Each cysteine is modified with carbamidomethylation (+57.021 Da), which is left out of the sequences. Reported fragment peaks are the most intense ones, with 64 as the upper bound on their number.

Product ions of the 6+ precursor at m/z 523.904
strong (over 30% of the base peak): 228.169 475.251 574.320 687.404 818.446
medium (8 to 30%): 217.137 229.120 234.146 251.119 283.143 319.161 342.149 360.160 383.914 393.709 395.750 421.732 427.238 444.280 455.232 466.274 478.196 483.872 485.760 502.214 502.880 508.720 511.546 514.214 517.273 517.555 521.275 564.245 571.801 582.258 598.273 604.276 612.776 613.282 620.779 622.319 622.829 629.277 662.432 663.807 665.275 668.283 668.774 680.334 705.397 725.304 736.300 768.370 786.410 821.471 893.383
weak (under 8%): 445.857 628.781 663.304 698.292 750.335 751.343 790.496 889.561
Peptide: GDHGFHVHEFGDNTQGCTTAGAHFNPLSK (high, 99%)
Mods: only the fixed ones
Elemental formula: C135H192N42O44S
Calculated monoisotopic mass: 3137.3798 Da
Bond coverage: 14 of 28
Neutral mass: 3137.380 Da
Annotated peaks: 234.146 -> y2+; 421.732 -> y7++; 444.280 -> y4+; 445.857 -> b12+++; 483.872 -> b13+++; 485.760 -> y9++; 508.720 -> b9++; 517.555 -> b14+++; 521.275 -> y10++; 571.801 -> y11++; 582.258 -> b10++; 668.283 -> b12++; 705.397 -> y6+; 725.304 -> b13++; 750.335 -> b7+; 751.343 -> y21+++
Looks chimeric with: EVMIVGVGDK, 2+, precursor 523.78. Ions: 229.120 -> b2+; 319.161 -> y3+; 360.160 -> b3+; 475.251 -> y5+; 574.320 -> y6+; 687.404 -> y7+; 818.446 -> y8+

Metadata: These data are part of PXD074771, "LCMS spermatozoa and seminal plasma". Biological source: Equus caballus. Paired proteomic comparison of seminal plasma and spermatozoa fractions obtained from the same ejaculates of adult stallions. The aim is to compare abundance-based functional specialization between the two semen compartments. Recorded for this sample: material: spermatozoa (semen pellet). Proteins were digested with trypsin. Mass spectrometer: Q Exactive HF. Fragmentation method: HCD.